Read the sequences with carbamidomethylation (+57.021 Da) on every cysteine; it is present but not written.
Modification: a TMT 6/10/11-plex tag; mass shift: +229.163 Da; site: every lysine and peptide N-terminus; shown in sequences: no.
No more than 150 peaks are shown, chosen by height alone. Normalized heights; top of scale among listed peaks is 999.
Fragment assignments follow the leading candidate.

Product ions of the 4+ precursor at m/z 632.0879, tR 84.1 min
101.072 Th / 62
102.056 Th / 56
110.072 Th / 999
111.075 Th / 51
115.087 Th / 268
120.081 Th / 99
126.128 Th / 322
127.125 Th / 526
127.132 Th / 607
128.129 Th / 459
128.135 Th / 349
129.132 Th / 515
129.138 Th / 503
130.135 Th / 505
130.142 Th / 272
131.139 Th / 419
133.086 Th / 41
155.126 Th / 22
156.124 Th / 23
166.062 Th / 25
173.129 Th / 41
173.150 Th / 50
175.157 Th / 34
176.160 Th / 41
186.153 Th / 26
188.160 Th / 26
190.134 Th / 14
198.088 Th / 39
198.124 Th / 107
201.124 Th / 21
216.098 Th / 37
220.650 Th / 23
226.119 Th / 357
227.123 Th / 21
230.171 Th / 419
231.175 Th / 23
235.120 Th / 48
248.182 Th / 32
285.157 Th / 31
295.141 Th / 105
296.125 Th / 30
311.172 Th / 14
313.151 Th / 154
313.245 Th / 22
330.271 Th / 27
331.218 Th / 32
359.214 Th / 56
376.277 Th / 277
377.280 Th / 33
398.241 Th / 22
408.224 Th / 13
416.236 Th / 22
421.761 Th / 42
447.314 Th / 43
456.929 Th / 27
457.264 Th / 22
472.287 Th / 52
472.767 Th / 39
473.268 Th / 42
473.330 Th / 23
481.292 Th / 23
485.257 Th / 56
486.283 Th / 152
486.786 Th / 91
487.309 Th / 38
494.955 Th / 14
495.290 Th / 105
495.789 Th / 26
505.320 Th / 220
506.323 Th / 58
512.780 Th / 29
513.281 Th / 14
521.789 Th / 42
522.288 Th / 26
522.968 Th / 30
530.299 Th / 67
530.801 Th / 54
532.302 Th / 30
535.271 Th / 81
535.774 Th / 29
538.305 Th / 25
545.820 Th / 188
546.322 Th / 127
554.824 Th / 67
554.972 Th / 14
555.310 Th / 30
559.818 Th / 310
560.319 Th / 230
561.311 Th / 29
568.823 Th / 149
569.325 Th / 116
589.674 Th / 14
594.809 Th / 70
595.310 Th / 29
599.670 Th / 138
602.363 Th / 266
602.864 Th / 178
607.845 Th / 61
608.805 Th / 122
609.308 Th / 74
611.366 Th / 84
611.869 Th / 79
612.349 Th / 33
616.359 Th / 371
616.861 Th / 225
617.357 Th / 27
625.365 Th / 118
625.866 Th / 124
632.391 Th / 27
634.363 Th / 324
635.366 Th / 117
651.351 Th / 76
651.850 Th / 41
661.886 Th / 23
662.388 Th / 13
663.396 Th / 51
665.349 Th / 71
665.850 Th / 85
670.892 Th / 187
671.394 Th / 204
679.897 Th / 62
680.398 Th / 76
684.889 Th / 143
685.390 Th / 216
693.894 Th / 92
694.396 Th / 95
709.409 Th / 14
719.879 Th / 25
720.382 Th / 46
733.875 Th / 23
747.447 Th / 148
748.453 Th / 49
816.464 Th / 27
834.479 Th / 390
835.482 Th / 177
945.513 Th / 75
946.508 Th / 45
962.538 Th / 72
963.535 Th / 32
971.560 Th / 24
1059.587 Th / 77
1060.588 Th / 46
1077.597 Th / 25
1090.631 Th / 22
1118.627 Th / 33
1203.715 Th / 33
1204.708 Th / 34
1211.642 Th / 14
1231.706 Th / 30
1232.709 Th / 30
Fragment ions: [(376.277, "y1 +K"), (505.320, "y2 +E"), (634.363, "y3 +E"), (747.447, "y4 +I"), (834.479, "y5 +S"), (962.538, "y6 +Q"), (1059.587, "y7 +P"), (530.299, "y7++"), (359.214, "b1 +E"), (416.236, "b2 +G"), (535.271, "b5++ +S(+79.97)KE"), (608.805, "b6++ +F"), (665.349, "b7++ +I"), (733.875, "b8++ +H"), (487.309, "y2-H2O"), (816.464, "y5-H2O"), (945.513, "y6-NH3"), (472.767, "y6-H2O++"), (521.789, "y7-NH3++"), (485.257, "b3-H3PO4"), (421.761, "b4-H3PO4++"), (971.560, "b5-H3PO4"), (486.283, "b5-H3PO4++"), (1118.627, "b6-H3PO4"), (559.818, "b6-H3PO4++"), (1231.706, "b7-H3PO4"), (684.889, "b8-H3PO4++"), (331.218, "a1"), (173.129, "SI-CO internal"), (198.088, "QS-H2O internal"), (198.124, "PQ-CO internal"), (201.124, "SI internal"), (216.098, "QS internal"), (226.119, "PQ internal"), (235.120, "HP internal"), (295.141, "PQS-H2O internal"), (313.151, "PQS internal"), (101.072, "Q immonium"), (102.056, "E immonium"), (110.072, "H immonium"), (120.081, "F immonium"), (230.171, "whole tag"), (126.128, "reporter"), (127.125, "reporter"), (127.132, "reporter"), (128.129, "reporter"), (128.135, "reporter"), (129.132, "reporter"), (129.138, "reporter"), (130.135, "reporter"), (130.142, "reporter"), (131.139, "reporter"), (111.075, "H immonium isotope"), (227.123, "PQ internal isotope"), (231.175, "whole tag isotope"), (377.280, "y1 isotope"), (473.268, "y6-H2O++ isotope"), (486.786, "b5-H3PO4++ isotope"), (506.323, "y2 isotope"), (522.288, "y7-NH3++ isotope"), (530.801, "y7++ isotope"), (535.774, "b5++ isotope"), (560.319, "b6-H3PO4++ isotope"), (609.308, "b6++ isotope"), (635.366, "y3 isotope"), (665.850, "b7++ isotope"), (685.390, "b8-H3PO4++ isotope"), (748.453, "y4 isotope"), (835.482, "y5 isotope"), (946.508, "y6-NH3 isotope"), (963.535, "y6 isotope"), (1060.588, "y7 isotope"), (1232.709, "b7-H3PO4 isotope")]
Match: EGS(+79.97)KEFIHPQSIEEK (confidence 0.99)
Mods: phosphorylation on S3
Elemental formula: C101[13C]12H181N23[15N]3O36P
Error: +1.7 ppm
Share of listed intensity explained: 70%
Protein's organism: Mus musculus
Precursor neutral mass: 2524.322 Da

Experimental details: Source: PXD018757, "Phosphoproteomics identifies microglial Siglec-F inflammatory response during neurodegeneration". Source species: Mus musculus. Conditions of this sample: method: TMT labelled, phosphopeptide enrichment, LC-MS/MS. The protein sample was treated with trypsin for digestion. Fragmentation: HCD.